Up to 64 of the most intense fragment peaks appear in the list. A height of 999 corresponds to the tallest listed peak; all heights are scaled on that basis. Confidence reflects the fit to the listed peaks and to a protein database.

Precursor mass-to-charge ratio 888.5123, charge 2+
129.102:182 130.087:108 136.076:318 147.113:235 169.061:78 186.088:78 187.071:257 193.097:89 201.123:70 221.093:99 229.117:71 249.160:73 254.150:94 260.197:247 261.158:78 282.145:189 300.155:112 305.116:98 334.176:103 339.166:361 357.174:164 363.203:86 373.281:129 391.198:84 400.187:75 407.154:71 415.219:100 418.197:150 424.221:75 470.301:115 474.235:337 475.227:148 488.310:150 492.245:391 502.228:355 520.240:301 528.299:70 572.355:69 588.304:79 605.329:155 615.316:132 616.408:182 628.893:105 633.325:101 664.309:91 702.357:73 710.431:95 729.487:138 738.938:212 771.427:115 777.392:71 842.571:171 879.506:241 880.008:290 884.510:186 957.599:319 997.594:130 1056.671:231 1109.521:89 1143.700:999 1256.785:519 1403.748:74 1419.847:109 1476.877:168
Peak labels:
- 147.11: y1 +K
- 260.20: y2 +L
- 373.28: y3 +I
- 488.31: y4 +D
- 616.41: y5 +K
- 729.49: y6 +L
- 842.57: y7 +L
- 957.60: y8 +D
- 1056.67: y9 +V
- 1143.70: y10 +S
- 572.36: y10++
- 1256.79: y11 +I
- 628.89: y11++
- 1419.85: y12 +Y
- 710.43: y12++
- 1476.88: y13 +G
- 738.94: y13++
- 187.07: b2 +EG
- 300.16: b3 +L
- 357.17: b4 +G
- 520.24: b5 +Y
- 633.33: b6 +I
- 1403.75: b13
- 129.10: y1-H2O
- 130.09: y1-NH3
- 470.30: y4-H2O
- 169.06: b2-H2O
- 282.15: b3-H2O
- 339.17: b4-H2O
- 502.23: b5-H2O
- 615.32: b6-H2O
- 492.25: a5
- 605.33: a6
- 879.51: precursor-H2O++
- 193.10: internal-GY-CO
- 201.12: internal-IS
- 221.09: internal-GY
- 229.12: internal-DL
- 334.18: internal-LGY
- 391.20: internal-GLGY
- 415.22: internal-ISVD
- 136.08: Y immonium
- 880.01: precursor-H2O++ isotope
First choice: EGLGYISVDLLKDILK
How sure: high, 99%
Elemental formula: C82H138N18O25
Calculated monoisotopic mass: 1775.0081 Da
Error: +1.1 ppm
Cleavages seen: 14 of 15
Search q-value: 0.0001
Protein match: EF-hand domain-containing protein (PSYICH_LOCUS10773, A0A9P0D503)
Precursor neutral mass: 1775.010 Da

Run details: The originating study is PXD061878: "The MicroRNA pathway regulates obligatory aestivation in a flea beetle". Species sampled: Psylliodes chrysocephalus. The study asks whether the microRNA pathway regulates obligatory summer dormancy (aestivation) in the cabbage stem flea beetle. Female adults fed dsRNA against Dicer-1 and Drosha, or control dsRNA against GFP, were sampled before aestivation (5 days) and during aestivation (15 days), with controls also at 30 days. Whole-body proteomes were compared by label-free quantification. The sample: material: whole body, adult females (pool of 4). Proteins were cut into peptides with trypsin. Instrument = Q Exactive; fragmentation = HCD.